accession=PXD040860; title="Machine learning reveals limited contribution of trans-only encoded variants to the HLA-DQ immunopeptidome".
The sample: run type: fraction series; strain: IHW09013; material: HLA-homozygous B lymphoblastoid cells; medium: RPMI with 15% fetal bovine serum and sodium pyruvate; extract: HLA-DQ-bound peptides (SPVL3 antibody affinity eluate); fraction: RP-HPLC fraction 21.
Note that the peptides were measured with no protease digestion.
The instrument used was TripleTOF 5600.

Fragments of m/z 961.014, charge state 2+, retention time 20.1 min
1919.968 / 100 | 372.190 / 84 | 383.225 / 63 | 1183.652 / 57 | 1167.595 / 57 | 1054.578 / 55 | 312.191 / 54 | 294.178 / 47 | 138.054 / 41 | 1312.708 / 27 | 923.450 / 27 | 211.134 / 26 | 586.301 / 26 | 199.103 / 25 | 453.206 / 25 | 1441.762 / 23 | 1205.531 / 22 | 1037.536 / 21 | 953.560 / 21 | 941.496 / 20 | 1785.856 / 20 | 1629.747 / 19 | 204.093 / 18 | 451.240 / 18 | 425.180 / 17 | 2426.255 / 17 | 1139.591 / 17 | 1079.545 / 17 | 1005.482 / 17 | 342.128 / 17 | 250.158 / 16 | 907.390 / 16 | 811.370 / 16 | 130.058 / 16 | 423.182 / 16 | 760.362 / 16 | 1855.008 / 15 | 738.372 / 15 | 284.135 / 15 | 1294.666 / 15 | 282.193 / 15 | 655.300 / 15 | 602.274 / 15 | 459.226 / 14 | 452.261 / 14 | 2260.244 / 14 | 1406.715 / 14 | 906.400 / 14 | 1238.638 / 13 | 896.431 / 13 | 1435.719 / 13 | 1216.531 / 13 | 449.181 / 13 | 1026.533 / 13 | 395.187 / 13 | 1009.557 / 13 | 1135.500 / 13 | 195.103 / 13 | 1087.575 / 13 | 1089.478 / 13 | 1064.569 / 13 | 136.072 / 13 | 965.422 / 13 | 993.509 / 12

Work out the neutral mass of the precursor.
With 1.00728 as the proton mass, (m/z − 1.00728) × 2 = 1920.013 Da.

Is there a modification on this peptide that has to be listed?
Nope.

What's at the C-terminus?
G = glycine.

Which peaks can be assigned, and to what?
| m/z | ion |
|---|---|
| 204.093 | y3 +GAG |
| 372.190 | y5 +PA |
| 953.560 | y10 |
| 1054.578 | y11 +T |
| 1183.652 | y12 +E |
| 1312.708 | y13 +E |
| 1441.762 | y14 +E |
| 199.103 | b2 +TP |
| 312.191 | b3 +L |
| 383.225 | b4 +A |
| 738.372 | b7 +PEE |
| 1167.595 | b11 |
| 1037.536 | y11-NH3 |
| 1294.666 | y13-H2O |
| 294.178 | b3-H2O |

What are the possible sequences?
TPLAPEEETQARLLPAGAG
Match probability: 0.99

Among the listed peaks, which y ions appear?
y3, y5, y10, y11, y12, y13 and y14.